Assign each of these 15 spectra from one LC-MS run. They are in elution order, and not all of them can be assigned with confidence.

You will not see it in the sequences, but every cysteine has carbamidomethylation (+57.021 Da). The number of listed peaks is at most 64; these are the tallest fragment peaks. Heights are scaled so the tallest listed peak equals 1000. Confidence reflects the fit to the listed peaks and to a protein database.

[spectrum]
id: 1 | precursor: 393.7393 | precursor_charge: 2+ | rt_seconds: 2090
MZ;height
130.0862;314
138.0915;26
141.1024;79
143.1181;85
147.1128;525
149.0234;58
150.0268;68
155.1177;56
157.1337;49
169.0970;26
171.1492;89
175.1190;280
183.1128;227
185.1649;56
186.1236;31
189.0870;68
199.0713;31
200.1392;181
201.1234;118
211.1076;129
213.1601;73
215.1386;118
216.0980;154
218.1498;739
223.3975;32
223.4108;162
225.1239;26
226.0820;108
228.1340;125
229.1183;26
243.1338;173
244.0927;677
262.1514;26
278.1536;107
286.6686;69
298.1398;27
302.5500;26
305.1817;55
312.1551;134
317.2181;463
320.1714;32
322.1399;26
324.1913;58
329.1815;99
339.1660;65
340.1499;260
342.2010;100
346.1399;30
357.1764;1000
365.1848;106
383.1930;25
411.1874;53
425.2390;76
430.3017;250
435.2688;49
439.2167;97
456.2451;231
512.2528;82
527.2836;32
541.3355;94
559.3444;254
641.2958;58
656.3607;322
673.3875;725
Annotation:
  357.1764 b3
  218.1498 y2
  673.3875 y6
  244.0927 internal NE
  147.1128 y1
  317.2181 y3
  656.3607 y6-NH3
  130.0862 y1-NH3
  340.1499 b3-NH3
  559.3444 y5
  430.3017 y4
  456.2451 internal NEIV
  200.1392 a2
  243.1338 internal EI
  216.0980 internal NE-CO
  211.1076 b2-NH3
  228.1340 b2
  215.1386 internal EI-CO
  201.1234 y2-NH3
  226.0820 internal NE-H2O
  342.2010 internal EIV
  329.1815 a3
  541.3355 y5-H2O
  213.1601 internal IV
  339.1660 b3-H2O
  324.1913 internal EIV-H2O
  185.1649 internal IV-CO
  225.1239 internal EI-H2O
Call: LNEIVAK [0.45]; INELVAK [0.45]

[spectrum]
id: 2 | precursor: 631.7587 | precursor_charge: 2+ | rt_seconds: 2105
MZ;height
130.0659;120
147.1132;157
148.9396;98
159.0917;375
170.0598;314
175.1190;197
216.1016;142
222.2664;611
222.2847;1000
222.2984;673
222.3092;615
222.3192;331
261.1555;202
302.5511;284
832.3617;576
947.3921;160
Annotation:
  832.3617 y8
  159.0917 imm. W
  261.1555 y3
  947.3921 y9
  147.1132 y1
Call: WEDPECANGGK [0.90]
Chemical formula: C52H75N15O20S
Mass error: -0.4 ppm

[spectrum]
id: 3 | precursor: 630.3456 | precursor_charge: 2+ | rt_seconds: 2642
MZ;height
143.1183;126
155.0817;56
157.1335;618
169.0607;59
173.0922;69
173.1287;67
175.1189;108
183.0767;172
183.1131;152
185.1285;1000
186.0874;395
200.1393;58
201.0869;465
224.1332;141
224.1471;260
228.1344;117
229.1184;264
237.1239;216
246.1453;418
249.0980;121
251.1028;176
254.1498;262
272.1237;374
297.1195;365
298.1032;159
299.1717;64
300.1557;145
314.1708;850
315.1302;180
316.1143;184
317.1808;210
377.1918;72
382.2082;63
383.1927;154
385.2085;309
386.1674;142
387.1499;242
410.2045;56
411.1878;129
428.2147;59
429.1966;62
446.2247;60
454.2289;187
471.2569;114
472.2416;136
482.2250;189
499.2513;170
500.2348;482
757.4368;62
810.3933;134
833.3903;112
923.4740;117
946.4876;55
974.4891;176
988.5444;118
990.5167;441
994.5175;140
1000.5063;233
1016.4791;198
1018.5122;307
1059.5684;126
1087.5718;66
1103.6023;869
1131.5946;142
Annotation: no assignments
Call: not identified

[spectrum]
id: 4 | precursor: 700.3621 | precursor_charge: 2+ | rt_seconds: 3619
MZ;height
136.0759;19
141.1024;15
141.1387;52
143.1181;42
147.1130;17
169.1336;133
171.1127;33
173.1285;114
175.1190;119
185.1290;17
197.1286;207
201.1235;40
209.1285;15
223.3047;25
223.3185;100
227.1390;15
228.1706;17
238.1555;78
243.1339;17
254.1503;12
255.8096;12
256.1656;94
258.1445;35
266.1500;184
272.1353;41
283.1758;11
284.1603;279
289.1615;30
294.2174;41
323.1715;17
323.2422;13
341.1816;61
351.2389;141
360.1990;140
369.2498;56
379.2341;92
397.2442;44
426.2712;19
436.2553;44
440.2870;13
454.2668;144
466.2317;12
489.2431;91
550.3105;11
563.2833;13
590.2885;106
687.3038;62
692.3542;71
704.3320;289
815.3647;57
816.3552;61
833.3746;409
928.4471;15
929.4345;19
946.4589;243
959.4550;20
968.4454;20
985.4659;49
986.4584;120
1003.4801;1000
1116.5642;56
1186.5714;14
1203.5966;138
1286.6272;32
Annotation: no assignments
Call: unassigned

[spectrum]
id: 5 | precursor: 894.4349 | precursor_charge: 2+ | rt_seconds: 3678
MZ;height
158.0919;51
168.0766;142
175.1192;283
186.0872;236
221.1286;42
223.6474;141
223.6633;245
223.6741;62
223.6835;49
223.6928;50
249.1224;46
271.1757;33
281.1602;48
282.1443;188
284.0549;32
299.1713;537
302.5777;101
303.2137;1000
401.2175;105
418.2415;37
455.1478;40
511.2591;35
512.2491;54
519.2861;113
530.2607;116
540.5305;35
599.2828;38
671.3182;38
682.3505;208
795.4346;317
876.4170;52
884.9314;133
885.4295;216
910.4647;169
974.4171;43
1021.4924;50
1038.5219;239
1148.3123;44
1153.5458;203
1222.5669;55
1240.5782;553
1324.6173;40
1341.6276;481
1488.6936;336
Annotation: no assignments
Call: unassigned

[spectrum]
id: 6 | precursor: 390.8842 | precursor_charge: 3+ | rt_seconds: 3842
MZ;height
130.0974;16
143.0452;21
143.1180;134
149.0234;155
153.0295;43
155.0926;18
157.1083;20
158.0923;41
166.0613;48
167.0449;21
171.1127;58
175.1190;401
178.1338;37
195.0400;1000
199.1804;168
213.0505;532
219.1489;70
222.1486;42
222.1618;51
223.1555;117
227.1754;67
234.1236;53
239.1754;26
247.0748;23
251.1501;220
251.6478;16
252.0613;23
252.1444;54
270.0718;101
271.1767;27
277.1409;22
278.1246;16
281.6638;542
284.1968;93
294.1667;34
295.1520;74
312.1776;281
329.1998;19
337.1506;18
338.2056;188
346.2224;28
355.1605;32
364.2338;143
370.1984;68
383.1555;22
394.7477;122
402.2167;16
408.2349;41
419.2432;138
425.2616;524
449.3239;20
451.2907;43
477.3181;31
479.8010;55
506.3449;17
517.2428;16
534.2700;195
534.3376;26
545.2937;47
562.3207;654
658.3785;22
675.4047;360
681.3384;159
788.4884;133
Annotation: no assignments
Call: unknown

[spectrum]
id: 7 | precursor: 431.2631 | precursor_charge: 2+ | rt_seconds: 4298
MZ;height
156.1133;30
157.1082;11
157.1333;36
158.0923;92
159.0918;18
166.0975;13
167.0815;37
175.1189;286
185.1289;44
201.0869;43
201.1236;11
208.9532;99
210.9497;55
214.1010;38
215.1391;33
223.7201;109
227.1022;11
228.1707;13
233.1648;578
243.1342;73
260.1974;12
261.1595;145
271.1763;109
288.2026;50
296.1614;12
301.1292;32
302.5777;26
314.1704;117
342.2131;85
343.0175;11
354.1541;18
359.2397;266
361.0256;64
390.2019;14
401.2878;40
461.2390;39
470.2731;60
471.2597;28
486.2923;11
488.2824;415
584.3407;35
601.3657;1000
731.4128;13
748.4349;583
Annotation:
  601.3657 y5
  748.4349 y6
  233.1648 a2
  488.2824 y4
  175.1189 y1
  359.2397 y3
  261.1595 b2
  314.1704 internal IEA
  271.1763 y2-NH3
  158.0923 y1-NH3
  342.2131 y3-NH3
  243.1342 internal IE
  470.2731 y4-H2O
  288.2026 y2
  185.1289 internal AL
  201.0869 internal EA
  461.2390 internal FIEA
  157.1333 internal AL-CO
  584.3407 y5-NH3
  215.1391 internal IE-CO
  471.2597 y4-NH3
  390.2019 internal FIE
  731.4128 y6-NH3
  296.1614 internal IEA-H2O
  157.1082 y1-H2O
Call: IFIEALR [0.98]
Chemical formula: C41H68N10O10
Mass error: -0.4 ppm

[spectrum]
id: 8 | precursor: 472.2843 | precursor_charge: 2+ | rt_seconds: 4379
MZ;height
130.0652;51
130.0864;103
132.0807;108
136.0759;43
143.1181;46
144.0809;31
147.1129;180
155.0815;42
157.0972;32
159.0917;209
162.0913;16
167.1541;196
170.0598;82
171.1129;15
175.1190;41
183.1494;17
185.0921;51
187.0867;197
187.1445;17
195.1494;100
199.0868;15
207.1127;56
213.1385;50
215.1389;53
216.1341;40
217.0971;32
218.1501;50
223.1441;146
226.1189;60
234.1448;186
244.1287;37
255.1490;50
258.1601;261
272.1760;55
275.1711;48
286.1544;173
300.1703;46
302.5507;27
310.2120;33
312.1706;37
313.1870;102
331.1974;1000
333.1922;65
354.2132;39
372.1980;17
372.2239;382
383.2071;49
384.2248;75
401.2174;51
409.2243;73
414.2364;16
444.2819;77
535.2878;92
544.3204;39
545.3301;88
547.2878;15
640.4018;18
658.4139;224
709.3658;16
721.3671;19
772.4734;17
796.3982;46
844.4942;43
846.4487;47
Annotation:
  331.1974 y3
  258.1601 a2
  658.4139 y6
  159.0917 imm. W
  234.1448 y2
  147.1129 y1
  286.1544 b2
  130.0864 y1-NH3
  313.1870 y3-H2O
  545.3301 y5
  272.1760 internal WL-CO
  215.1389 internal IT
  185.0921 internal PS
  300.1703 internal WL
  844.4942 y7
  216.1341 y2-H2O
  157.0972 internal PS-CO
  640.4018 y6-H2O
  187.1445 internal IT-CO
  414.2364 y4-H2O
Call: VWLITPSK [0.90]
Chemical formula: C46H74N10O11
Mass error: +0.2 ppm

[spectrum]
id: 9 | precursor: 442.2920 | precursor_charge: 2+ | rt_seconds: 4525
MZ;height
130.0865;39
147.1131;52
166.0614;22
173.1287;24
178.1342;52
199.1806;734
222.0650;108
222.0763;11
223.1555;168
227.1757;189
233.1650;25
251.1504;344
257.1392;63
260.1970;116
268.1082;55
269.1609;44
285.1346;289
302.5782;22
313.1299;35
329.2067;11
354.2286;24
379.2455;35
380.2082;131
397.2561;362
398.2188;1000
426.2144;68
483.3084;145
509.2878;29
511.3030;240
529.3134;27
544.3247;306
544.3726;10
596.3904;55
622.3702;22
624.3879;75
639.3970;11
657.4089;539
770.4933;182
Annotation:
  398.2188 internal LFH
  199.1806 a2
  657.4089 y5
  397.2561 y3
  251.1504 internal HL
  544.3247 y4
  285.1346 internal FH
  511.3030 internal LLFH
  227.1757 b2
  770.4933 y6
  223.1555 internal HL-CO
  260.1970 y2
  624.3879 b5
  257.1392 internal FH-CO
  596.3904 a5
  147.1131 y1
  130.0865 y1-NH3
  379.2455 y3-H2O
  329.2067 y5++
Call: LLLFHLK [0.98]
Chemical formula: C45H74N10O8
Mass error: +0.4 ppm

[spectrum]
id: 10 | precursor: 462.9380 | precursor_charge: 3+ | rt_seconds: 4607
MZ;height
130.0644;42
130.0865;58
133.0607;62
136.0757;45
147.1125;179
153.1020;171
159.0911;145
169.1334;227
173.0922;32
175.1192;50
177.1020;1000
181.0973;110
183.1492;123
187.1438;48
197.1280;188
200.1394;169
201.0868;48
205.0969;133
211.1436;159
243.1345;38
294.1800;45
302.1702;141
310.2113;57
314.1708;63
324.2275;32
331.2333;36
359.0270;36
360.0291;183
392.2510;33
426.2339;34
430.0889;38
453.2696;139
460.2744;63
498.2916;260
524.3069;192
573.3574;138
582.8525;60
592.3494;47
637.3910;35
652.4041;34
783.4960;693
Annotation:
  177.1020 a2
  783.4960 y7
  524.3069 internal PIIEA
  147.1125 y1
  200.1394 internal AK
  211.1436 internal PI
  453.2696 internal PIIE
  573.3574 y5
  205.0969 b2
  183.1492 internal PI-CO
  314.1708 internal IEA
  460.2744 y4
  582.8525 y11-H2O++
  130.0865 y1-NH3
  201.0868 internal EA
  243.1345 internal IE
  331.2333 y3
  637.3910 internal PIIEAL
  392.2510 y7++
  173.0922 internal EA-CO
  324.2275 internal PII
Call: GFEAAKPIIEALK [0.95]
Chemical formula: C65H107N15O18
Mass error: +0.2 ppm

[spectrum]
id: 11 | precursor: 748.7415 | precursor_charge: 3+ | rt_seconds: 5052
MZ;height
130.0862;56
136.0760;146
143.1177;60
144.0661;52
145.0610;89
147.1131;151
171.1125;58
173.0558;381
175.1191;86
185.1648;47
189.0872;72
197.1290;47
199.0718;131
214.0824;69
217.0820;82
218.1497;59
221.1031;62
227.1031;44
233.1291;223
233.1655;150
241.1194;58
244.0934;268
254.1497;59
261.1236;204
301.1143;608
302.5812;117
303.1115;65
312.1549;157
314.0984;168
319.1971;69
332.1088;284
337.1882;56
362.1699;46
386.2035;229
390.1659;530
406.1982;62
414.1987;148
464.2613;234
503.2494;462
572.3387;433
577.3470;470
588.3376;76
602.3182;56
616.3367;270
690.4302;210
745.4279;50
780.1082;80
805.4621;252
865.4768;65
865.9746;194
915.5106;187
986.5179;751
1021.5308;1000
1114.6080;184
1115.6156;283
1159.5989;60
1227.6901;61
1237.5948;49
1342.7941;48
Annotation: no assignments
Call: unidentified

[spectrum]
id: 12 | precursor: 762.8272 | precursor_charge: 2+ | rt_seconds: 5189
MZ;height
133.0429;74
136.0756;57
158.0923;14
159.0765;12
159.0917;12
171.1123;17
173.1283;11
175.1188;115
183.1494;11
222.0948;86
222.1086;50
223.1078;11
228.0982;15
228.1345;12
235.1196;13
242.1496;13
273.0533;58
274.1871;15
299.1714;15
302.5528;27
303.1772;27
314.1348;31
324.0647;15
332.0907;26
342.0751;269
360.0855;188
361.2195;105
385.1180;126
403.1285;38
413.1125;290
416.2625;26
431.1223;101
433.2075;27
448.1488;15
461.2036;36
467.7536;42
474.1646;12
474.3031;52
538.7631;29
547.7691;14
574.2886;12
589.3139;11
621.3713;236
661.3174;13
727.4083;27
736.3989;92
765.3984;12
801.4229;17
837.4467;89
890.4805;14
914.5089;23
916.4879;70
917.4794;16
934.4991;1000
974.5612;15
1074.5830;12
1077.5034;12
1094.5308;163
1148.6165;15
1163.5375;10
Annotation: no assignments
Call: not identified

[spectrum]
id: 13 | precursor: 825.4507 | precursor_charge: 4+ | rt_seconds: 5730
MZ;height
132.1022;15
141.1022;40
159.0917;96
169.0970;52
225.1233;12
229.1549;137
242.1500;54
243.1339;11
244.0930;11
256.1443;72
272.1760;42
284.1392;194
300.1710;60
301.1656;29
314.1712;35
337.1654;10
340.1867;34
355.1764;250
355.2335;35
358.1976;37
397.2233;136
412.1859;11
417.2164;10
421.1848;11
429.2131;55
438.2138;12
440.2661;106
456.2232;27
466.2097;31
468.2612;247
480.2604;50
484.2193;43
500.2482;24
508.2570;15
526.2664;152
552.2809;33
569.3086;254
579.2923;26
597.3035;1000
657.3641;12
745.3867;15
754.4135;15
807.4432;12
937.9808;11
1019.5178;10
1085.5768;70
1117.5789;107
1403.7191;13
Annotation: no assignments
Call: no confident match

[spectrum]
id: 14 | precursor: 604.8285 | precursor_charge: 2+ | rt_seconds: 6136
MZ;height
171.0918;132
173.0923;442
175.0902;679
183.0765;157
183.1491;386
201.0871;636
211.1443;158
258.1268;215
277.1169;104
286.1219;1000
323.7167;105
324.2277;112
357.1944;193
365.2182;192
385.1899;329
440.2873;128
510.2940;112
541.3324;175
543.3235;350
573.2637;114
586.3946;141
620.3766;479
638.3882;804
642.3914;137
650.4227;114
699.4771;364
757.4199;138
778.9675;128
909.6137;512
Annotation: no assignments
Call: none found

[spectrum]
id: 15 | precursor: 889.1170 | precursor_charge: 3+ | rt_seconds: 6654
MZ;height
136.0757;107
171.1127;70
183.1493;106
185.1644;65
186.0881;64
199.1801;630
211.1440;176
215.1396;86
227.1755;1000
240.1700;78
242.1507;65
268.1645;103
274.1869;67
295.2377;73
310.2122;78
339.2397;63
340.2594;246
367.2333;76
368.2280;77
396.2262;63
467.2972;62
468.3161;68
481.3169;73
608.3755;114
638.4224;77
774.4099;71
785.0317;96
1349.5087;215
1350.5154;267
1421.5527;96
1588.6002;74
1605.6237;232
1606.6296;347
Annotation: no assignments
Call: no reliable match

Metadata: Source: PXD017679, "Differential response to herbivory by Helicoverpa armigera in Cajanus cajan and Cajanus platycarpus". The biological source of the sample is Cajanus cajan. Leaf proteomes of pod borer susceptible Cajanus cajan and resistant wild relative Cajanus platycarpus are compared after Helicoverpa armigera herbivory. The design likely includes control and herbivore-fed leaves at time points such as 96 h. The sample: material: leaf. Digestion was done with trypsin. Data acquired on Q Exactive HF.